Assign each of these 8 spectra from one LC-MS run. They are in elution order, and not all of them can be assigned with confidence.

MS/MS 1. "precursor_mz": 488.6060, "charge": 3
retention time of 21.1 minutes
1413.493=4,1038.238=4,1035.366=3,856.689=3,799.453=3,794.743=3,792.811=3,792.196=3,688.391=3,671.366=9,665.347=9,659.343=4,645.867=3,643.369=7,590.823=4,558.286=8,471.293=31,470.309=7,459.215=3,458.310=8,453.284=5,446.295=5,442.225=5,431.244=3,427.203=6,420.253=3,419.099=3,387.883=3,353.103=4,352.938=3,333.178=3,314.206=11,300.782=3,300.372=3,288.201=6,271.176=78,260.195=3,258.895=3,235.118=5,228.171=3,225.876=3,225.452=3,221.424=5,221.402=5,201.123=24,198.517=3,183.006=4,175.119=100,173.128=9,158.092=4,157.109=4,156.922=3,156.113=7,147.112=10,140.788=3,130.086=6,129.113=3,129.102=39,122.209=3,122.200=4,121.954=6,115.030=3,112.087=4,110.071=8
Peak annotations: none made
Matches: unknown
Observed mass: 1462.796 Da

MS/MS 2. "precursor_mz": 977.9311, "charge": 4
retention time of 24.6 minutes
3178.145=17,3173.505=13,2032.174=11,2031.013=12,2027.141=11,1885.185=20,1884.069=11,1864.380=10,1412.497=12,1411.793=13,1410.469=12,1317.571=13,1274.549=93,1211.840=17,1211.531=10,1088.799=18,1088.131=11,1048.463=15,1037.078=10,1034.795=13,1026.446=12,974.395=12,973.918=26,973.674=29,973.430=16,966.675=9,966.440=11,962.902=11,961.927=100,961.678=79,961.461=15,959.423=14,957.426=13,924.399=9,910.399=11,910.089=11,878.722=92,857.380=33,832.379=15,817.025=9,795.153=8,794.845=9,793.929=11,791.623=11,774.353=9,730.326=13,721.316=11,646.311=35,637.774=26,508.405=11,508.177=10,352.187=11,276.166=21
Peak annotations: 276.166: y2, 646.311: y6, 832.379: y8, 1048.463: y10, 1274.549: y12, 637.774: y12^2, 730.326: y14^2, 794.845: y15^2, 910.089: y26^3, 817.025: b22^3, 1317.571: b24^2, 878.722: b24^3, 1088.131: b30^3, 1211.531: b34^3, 961.678: prec-64^4, 973.430: prec-17^4, 961.927: prec-64^4 13C, 973.674: prec-17^4 13C, 973.918: prec-17^4 13C2
Matches:
  SEREGESEM(ox)EGGSEREGKPEIEGKPESEGEPGSETR as its M+1 isotope [0.60]
Observed mass: 3907.695 Da (M+1 peak)

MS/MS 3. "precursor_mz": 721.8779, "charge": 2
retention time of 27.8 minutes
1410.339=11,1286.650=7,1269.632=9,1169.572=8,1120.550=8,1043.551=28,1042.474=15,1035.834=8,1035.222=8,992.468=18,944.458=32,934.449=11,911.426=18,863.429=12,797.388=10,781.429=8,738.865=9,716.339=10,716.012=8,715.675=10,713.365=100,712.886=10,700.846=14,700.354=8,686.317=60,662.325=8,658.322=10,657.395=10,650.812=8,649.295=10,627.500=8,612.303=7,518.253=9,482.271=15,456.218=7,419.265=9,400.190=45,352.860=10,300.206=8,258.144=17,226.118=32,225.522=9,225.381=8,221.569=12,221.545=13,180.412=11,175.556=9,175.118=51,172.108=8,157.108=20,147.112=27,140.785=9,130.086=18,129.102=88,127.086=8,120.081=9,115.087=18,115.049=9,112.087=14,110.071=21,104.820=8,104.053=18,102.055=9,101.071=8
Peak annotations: 175.118: y1, 781.429: y7, 1043.551: y9, 1286.650: y11, 400.190: b3, 662.325: b5, 944.458: b8, 1169.572: b10, 157.108: y1-18, 482.271: y4-17, 1269.632: y11-17, 713.365: prec-17^2, 101.071: imm. Q, 112.087: imm. R-17
Matches:
  RQDVYGPQPQVR [0.99]
Elemental formula: C62H99N21O19 | Monoisotopic mass: 1441.7426 Da | Bond coverage: 6 of 11 | Organism: Homo sapiens | Observed mass: 1441.741 Da | Specificity: one end was not made by the enzyme

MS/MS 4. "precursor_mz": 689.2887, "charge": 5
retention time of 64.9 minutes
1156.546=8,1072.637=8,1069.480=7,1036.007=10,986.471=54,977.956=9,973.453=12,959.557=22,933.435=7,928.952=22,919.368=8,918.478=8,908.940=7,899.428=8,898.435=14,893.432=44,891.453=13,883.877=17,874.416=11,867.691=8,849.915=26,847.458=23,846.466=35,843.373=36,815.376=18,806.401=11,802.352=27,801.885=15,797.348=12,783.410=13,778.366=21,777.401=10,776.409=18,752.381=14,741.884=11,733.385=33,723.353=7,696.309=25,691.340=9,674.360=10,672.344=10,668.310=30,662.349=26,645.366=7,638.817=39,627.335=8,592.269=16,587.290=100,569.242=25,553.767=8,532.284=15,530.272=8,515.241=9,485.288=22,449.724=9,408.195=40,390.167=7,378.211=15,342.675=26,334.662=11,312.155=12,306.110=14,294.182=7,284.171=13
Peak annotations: 284.171: y2, 919.368: y15^2, 696.309: b6, 843.373: b7, 1069.480: b9, 668.310: a6
Matches:
  GGYRDFFPEYMELCE(-h2o)PQSYCPM(ox)HHQDHK [0.10]
  GGYRDFFPEYMELCEPQS(-h2o)YCPM(ox)HHQDHK [0.10]
  GGYRDFFPEYMELCEPQSYCPM(ox)HHQD(-h2o)HK [0.10]
  GGYRDFFPEYM(ox)ELCEPQS(-h2o)YCPMHHQDHK [0.05]
The doubt is over which residue is modified.
Observed mass: 3441.407 Da

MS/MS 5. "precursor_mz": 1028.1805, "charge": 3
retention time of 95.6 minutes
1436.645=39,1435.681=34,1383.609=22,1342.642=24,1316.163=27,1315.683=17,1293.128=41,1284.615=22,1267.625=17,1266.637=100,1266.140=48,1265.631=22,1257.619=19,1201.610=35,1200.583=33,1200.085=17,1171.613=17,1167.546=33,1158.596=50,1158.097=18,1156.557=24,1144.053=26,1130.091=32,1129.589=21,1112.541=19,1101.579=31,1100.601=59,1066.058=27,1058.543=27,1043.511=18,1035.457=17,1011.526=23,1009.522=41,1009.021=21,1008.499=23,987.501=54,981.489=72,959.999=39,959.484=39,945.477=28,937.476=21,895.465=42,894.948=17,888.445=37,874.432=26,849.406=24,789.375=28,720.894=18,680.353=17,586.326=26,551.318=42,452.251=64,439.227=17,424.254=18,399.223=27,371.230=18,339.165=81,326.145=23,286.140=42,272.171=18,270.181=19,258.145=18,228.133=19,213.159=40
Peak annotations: 272.171: y2, 981.489: y9, 1167.546: y11, 1383.609: y13, 849.406: y15^2, 1043.511: y18^2, 1200.085: y21^2, 1293.128: y23^2, 1342.642: y24^2, 1435.681: y26^2, 213.159: b2, 270.181: b3, 399.223: b4, 1284.615: y23-17^2, 371.230: a4, 286.140: VGE internal, 1200.583: y21^2 13C
Matches:
  LVGEVGELAELFQWKTDGEPGPQGWSPR [0.90]
Elemental formula: C140H208N36O43 | Monoisotopic mass: 3081.5196 Da | Bond coverage: 11 of 27 | Organism: Homo sapiens | Observed mass: 3081.520 Da | Specificity: one end was not made by the enzyme

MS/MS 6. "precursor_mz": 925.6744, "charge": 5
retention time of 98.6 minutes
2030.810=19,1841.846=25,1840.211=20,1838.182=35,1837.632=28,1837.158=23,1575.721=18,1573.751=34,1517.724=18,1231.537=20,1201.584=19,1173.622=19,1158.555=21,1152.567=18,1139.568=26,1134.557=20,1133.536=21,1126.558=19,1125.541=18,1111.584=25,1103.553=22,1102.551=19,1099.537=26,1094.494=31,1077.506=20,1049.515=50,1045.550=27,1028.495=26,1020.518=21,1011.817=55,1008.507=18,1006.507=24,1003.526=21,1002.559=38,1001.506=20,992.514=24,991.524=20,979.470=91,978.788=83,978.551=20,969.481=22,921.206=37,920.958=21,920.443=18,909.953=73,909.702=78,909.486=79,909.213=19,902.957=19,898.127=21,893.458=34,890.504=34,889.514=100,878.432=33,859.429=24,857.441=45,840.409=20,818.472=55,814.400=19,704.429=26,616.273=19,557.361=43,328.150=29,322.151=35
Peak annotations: 557.361: y5, 704.429: y6, 818.472: y7, 889.514: y8, 909.486: y16^2, 1102.551: y19^2, 978.788: b25^3, 1011.817: b26^3, 1573.751: b27^2, 1049.515: b27^3, 1158.555: b30^3, 893.458: b16-18^2, 1201.584: b21-17^2, 328.150: PET internal
Matches:
  YTKPNGDKELSEAEKIMLSFHEEQEVLPETFLANFPSLIK as its M+2 isotope [0.45]
  YTKPN(deam)GDKELSEAEKIMLSFHEEQEVLPETFLANFPSLIK as its M+1 isotope [0.10]
The 1 Da shift has two readings: isotope or deamidation.
Observed mass: 4623.336 Da (M+2 peak)

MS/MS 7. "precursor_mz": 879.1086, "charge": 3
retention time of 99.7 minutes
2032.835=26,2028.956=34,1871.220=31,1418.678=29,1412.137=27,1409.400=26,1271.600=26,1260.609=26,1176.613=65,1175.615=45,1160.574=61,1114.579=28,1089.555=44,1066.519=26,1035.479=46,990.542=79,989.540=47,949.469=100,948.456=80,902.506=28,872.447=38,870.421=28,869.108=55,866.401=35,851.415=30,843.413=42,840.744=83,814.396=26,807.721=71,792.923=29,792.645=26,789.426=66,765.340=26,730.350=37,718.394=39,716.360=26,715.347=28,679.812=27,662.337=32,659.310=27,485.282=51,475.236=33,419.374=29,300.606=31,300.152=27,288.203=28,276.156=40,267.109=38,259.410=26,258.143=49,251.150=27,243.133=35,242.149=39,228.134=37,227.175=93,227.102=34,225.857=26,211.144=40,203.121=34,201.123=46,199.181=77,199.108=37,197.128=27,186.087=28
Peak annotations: 276.156: y2, 718.394: y6, 789.426: y7, 902.506: y8, 989.540: y9, 1175.615: y10, 1260.609: y23^2, 840.744: y23^3, 866.401: b16^2, 258.143: y2-18, 949.469: b18-18^2, 872.447: prec-18^3, 990.542: y9 13C, 1176.613: y10 13C
Matches:
  LCVSDRDVLPGTCVWSIASELIEK as its M+2 isotope [0.90]
Elemental formula: C115H189N29O37S2 | Monoisotopic mass: 2632.3241 Da | Bond coverage: 7 of 23 | Organism: Homo sapiens | Observed mass: 2634.304 Da (M+2 peak)

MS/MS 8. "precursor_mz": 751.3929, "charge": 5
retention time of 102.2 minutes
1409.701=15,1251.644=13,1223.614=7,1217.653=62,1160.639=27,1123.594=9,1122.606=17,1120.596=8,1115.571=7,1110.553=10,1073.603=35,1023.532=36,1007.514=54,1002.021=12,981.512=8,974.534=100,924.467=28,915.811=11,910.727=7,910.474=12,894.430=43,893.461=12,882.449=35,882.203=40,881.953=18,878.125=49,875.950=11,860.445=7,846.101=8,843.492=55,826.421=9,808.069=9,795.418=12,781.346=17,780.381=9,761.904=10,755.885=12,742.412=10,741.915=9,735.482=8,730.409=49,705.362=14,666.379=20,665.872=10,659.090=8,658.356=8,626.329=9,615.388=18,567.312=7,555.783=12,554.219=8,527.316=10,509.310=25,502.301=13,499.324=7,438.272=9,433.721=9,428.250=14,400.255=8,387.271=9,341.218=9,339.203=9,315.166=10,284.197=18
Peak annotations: 438.272: y3, 567.312: y4, 666.379: y5, 795.418: y6, 924.467: y7, 1023.532: y8, 1122.606: y9, 1251.644: y10, 626.329: y10^2, 1409.701: y12, 705.362: y12^2, 761.904: y13^2, 826.421: y14^2, 875.950: y15^2, 808.069: y21^3, 878.125: y23^3, 915.811: y24^3, 315.166: b4, 781.346: b8, 894.430: b9, 1007.514: b10, 1120.596: b11, 1217.653: b12, 665.872: b13^2, 1115.571: b21^2, 910.474: b26^3
Matches:
  GGLSDDHVLILPIGHYQSVVELSAEVVEEVEKYK as its M+1 isotope [0.80]
  GGLSDDHVLILPIGHYQ(deam)SVVELSAEVVEEVEKYK [0.05]
The 1 Da shift has two readings: isotope or deamidation.
Organism: Homo sapiens | Observed mass: 3751.928 Da (M+1 peak)

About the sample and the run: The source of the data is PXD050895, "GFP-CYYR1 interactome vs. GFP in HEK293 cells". Sample source (organism): Homo sapiens. The sample: strain: HEK293; material: cell lysate; extract: GFP-Trap affinity pull-down. Digestion protease: trypsin. The mass spectrometer used was Q Exactive HF-X, with HCD as the fragmentation method.